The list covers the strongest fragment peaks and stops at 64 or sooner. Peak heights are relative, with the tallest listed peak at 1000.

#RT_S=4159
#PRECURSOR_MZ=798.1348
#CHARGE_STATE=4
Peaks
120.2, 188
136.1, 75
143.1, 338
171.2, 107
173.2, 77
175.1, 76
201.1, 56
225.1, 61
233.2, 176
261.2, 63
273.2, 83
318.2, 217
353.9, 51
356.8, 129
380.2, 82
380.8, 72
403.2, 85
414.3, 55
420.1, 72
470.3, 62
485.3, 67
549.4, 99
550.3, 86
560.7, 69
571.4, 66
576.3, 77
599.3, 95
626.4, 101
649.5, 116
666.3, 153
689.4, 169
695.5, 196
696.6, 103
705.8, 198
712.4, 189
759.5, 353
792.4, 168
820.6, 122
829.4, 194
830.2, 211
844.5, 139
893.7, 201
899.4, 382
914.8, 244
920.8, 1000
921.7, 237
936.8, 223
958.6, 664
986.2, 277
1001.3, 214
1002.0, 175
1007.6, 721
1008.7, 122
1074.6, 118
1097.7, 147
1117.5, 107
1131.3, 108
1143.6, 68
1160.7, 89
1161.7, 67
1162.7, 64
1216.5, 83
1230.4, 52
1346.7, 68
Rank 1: GIFLGDQWRDSAWGTSDHSVSQPIM[+15.9949]VQR
Conf.: good, 90%
Other possibilities: none in contention
Mods: oxidation on M25 | Elemental formula: C139H209N41O44S | Monoisotopic mass: 3188.5098 Da | Matched intensity: 45% | Cleavages seen: 11 of 27 | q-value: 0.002 | From protein: Pumilio homolog 1 (PUM1, Q14671) | Position in protein: 165-192 | Species: Homo sapiens | Precursor neutral mass: 3188.510 Da | Residues the ladder does not order: G1-I2, G5-Q7, W8-A12, G14-D17, S19-Q22, P23-I24, M25-Q27
Matched peaks: 120.2: immonium F | 143.1: a2 | 171.2: b2 | 175.1: y1 | 318.2: b3 | 380.2: y6++ | 403.2: a4 | 470.3: b5-H2O | 549.4: y4 | 649.5: y11++ | 759.5: y6 | 820.6: y21+++ or y15-H2O++ | 829.4: y15++ | 899.4: b8-H2O | 920.8: y24+++ | 1001.3: y18++ or y26-H2O+++ | 1007.6: y26+++ | 1160.7: y10 | 1161.7: y10 M+1 | 1216.5: b22++ | 1230.4: y21++ | 1346.7: b12

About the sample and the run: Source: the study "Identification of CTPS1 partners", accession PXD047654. Sample source (organism): Homo sapiens. Sample details: strain: HEK293T; material: cells; extract: GFP-Trap immunoprecipitate, on-bead tryptic digest. Cleavage enzyme: trypsin. Fragmentation was carried out by HCD, with Orbitrap Fusion as the instrument. Fragment m/z values are accurate only to about 0.5.